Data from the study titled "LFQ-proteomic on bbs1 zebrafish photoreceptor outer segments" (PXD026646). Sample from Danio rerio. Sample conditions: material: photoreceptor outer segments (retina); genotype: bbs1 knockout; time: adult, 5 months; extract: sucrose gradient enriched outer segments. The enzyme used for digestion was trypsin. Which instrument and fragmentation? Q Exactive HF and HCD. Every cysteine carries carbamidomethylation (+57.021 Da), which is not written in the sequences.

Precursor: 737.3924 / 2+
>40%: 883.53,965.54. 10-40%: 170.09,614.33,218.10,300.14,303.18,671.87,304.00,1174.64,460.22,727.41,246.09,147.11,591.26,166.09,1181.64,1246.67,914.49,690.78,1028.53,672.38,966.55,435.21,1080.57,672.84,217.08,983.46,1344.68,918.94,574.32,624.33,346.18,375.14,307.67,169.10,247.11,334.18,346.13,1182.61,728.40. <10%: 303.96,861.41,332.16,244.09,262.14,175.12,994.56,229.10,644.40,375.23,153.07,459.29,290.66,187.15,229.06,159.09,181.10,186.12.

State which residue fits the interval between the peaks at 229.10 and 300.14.
A gap of 71.04 fits alanine (A), residue mass 71.04.

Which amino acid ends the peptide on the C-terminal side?
Lysine (K)

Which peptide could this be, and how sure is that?
MPAYQPLVDQAIK
Confidence: secure, 99%
Close rivals: none in contention

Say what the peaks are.
883.53 is y(8)+, 614.33 is y(11)-H2O++, 300.14 is b(3)+, 671.87 is y(12)++, 1174.64 is y(10)+, 460.22 is int PAYQ, 147.11 is y(1)+, 591.26 is b(5)+, 574.32 is y(5)+, 728.40 is prec-H2O++, 332.16 is int PAY, 994.56 is y(9)-NH3+, 229.10 is b(2)+, 459.29 is y(4)+